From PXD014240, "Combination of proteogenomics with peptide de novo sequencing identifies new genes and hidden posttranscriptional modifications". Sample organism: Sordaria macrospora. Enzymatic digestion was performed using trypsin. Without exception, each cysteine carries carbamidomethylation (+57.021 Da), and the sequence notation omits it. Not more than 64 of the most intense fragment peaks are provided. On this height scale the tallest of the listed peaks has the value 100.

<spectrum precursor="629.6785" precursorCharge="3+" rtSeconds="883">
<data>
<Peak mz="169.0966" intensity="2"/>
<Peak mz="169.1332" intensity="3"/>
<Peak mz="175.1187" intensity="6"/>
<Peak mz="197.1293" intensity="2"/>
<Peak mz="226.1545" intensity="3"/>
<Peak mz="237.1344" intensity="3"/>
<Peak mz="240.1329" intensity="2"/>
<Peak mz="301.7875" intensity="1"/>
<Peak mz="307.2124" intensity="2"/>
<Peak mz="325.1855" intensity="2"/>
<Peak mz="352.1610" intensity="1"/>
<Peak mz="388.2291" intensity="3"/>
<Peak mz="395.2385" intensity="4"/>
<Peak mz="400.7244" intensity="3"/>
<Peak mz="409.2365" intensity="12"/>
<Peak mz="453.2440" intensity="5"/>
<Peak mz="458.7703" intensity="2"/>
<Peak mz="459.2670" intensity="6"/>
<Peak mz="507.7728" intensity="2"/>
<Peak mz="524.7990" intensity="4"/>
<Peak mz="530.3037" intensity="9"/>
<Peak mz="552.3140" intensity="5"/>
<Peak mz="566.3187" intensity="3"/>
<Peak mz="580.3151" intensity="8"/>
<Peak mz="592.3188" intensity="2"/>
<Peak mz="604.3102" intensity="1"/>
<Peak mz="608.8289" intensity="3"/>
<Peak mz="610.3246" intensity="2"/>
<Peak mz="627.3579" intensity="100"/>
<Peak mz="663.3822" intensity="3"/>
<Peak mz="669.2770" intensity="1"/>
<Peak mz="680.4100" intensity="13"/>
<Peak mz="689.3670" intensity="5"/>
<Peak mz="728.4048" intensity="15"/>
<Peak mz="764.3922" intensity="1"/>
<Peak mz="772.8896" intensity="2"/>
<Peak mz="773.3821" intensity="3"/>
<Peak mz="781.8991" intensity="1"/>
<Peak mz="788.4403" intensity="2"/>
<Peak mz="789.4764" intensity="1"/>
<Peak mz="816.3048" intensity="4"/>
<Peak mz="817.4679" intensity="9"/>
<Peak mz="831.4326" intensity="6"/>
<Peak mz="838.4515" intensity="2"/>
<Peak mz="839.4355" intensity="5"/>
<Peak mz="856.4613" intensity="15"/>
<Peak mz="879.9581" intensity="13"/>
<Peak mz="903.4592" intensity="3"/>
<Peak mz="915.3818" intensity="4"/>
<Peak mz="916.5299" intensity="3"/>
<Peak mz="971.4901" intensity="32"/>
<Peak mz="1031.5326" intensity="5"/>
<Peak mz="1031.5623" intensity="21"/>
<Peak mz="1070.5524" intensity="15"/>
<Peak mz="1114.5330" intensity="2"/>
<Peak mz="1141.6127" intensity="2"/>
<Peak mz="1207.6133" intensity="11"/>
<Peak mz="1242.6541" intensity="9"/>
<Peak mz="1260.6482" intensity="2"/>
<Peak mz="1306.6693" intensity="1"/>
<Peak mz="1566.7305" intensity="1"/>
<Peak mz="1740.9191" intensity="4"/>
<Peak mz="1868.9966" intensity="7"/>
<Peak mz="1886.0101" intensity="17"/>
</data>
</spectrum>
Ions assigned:
175.12,y(1)
388.23,y(4)
459.27,y(5)
530.30,y(6)
627.36,y(7)
728.40,y(8)
856.46,y(9)
971.49,y(10)
1070.55,y(11)
1207.61,y(12)
604.31,y(12)(2+)
1306.67,y(13)
781.90,y(15)(2+)
831.43,y(16)(2+)
879.96,y(17)(2+)
226.15,b(2)
680.41,b(6)
817.47,b(7)
409.24,b(7)(2+)
916.53,b(8)
458.77,b(8)(2+)
1031.56,b(9)
580.32,b(10)(2+)
1260.65,b(11)
610.32,y(7)-17
838.45,y(9)-18
839.44,y(9)-17
772.89,y(15)-18(2+)
773.38,y(15)-17(2+)
1740.92,y(17)-18
307.21,b(3)-18
663.38,b(6)-17
400.72,b(7)-17(2+)
507.77,b(9)-17(2+)
1141.61,b(10)-18
1242.65,b(11)-18
789.48,a(7)
169.10,internal-PA
169.13,internal-PV-28
197.13,internal-PV
237.13,internal-VH
240.13,internal-PAA
325.19,internal-PVQ
352.16,internal-HVD
453.24,internal-PVQQ
552.31,internal-PVQQV
689.37,internal-PVQQVH
Peptide call: KPVQQVHVDQTPAAAAAR (very high)
Explained intensity: 85%; Bond coverage: 14 of 17; Species: Sordaria macrospora